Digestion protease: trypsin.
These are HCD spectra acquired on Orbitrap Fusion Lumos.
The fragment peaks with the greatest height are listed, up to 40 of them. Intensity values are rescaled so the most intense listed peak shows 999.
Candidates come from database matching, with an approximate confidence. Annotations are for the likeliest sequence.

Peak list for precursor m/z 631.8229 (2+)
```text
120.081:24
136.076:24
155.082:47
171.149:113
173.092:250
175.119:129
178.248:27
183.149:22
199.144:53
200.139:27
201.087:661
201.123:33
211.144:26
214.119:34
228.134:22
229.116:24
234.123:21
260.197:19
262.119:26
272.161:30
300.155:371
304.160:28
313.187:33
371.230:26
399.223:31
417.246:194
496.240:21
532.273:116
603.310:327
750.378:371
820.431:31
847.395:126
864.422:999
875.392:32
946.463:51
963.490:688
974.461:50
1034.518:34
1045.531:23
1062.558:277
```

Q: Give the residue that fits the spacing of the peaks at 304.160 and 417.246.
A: The two peaks differ by 113.086; this matches leucine or isoleucine (L/I), residue mass 113.084.

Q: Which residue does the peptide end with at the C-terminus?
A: R, that is, arginine.

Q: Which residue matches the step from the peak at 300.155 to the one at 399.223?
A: The gap equals 99.068 and corresponds to valine (V), which has a residue mass of 99.068.

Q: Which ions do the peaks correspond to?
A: 120.081 (imm F); 171.149 (internal VV-CO); 173.092 (a2); 175.119 (y1); 199.144 (internal VV); 201.087 (b2); 201.123 (internal EV-CO); 214.119 (internal VN); 229.116 (internal EV); 234.123 (internal NF-CO); 262.119 (internal NF); 272.161 (a3); 300.155 (b3); 304.160 (y2); 313.187 (internal VVN); 371.230 (a4); 399.223 (b4); 417.246 (y3); 496.240 (b5-NH3); 532.273 (y4); 603.310 (y5); 750.378 (y6); 847.395 (y7-NH3); 864.422 (y7); 946.463 (y8-NH3); 963.490 (y8); 1045.531 (y9-NH3); 1062.558 (y9)

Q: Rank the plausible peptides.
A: AEVVNFADLER (confident)